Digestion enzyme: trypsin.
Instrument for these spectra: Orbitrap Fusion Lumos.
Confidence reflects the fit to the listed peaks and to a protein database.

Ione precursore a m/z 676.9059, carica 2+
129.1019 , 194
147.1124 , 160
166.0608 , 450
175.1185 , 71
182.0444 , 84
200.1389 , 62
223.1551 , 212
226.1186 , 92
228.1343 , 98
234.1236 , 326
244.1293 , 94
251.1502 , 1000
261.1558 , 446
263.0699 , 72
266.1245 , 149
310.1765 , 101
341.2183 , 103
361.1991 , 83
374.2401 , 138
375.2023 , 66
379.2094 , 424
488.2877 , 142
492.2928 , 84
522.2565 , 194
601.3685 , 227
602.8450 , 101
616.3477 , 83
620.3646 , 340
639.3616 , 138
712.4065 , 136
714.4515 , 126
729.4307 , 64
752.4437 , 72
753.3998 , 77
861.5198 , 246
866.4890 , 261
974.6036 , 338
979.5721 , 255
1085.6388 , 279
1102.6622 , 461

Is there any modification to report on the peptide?
Nope.

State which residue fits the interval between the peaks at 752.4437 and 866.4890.
For a gap of 114.0453, the match is asparagine (N), with residue mass 114.0429.

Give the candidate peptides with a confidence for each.
IHQLFINLINK [0.99]

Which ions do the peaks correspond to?
y1-H2O (129.1019), y1 (147.1124), int IN-CO (200.1389), a2 (223.1551), int IN (228.1343), y2-NH3 (244.1293), b2 (251.1502), y2 (261.1558), int HQ (266.1245), int INL (341.2183), b3-H2O (361.1991), y3 (374.2401), int FIN (375.2023), b3 (379.2094), int LFIN (488.2877), b4 (492.2928), y5 (601.3685), y10++ (620.3646), b5 (639.3616), y6 (714.4515), b6 (752.4437), y7 (861.5198), b7 (866.4890), y8 (974.6036), b8 (979.5721), y9-NH3 (1085.6388), y9 (1102.6622)

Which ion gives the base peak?
The identity of the m/z 251.1502 peak is b2: the first 2 residues (IH), charge 1+.

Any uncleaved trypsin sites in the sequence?
None present.